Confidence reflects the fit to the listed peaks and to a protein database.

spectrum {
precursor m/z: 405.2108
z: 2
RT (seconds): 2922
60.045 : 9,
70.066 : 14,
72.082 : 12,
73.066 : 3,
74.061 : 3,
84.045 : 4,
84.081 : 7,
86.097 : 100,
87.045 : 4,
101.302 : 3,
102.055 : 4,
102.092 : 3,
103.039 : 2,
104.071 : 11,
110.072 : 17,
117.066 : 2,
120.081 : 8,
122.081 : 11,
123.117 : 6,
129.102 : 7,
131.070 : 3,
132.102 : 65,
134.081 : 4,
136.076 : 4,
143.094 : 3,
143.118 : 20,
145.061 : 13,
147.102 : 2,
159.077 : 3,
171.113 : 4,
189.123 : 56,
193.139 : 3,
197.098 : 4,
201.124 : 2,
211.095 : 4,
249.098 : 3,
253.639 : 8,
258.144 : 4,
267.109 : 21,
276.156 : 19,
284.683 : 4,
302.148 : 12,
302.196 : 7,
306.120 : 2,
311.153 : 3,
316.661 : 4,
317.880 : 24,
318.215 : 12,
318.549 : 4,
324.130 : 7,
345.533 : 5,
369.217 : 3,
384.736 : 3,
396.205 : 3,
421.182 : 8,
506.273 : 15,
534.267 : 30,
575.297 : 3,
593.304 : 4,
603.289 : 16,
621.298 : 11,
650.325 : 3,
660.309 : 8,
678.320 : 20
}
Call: HEGPISGL
Match probability: 99%
Chemical formula: C35H56N10O12; Precursor mass error: -1.1 ppm; Share of listed intensity explained: 70%; From protein: Periodic tryptophan protein 2 homolog (PWP2, Q15269); Protein's organism: Homo sapiens
Ion assignments: 60.045 imm. S | 70.066 imm. P | 84.045 imm. E-H2O | 86.097 imm. L/I | 102.055 imm. E | 110.072 imm. H | 117.066 int. SG-CO | 132.102 y1 | 145.061 int. SG | 171.113 y2-H2O | 189.123 y2 | 201.124 int. IS | 211.095 b4++ | 249.098 b2-H2O | 258.144 y3-H2O | 267.109 b2 | 276.156 y3 | 302.148 b6-H2O++ | 306.120 b3-H2O | 311.153 b6++ | 324.130 b3 | 396.205 p-H2O++ | 421.182 b4 | 506.273 a5 | 534.267 b5 | 593.304 a6 | 603.289 b6-H2O | 621.298 b6 | 650.325 a7 | 660.309 b7-H2O | 678.320 b7

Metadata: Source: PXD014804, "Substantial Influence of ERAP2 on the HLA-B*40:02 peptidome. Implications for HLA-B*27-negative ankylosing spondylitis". Sample species: Homo sapiens. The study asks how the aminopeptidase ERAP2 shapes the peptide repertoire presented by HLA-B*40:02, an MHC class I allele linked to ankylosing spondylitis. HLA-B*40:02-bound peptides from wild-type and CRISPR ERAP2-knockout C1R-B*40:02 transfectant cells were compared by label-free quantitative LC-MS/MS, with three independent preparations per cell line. Sample details: strain: HMy2.C1R transfected with HLA-B*40:02; material: B lymphoblastoid cells; extract: HLA class I-bound peptides (W6/32 immunoaffinity, acid elution). The peptides were not produced by a protease digestion step. Spectra were acquired by HCD fragmentation; the instrument was Q Exactive.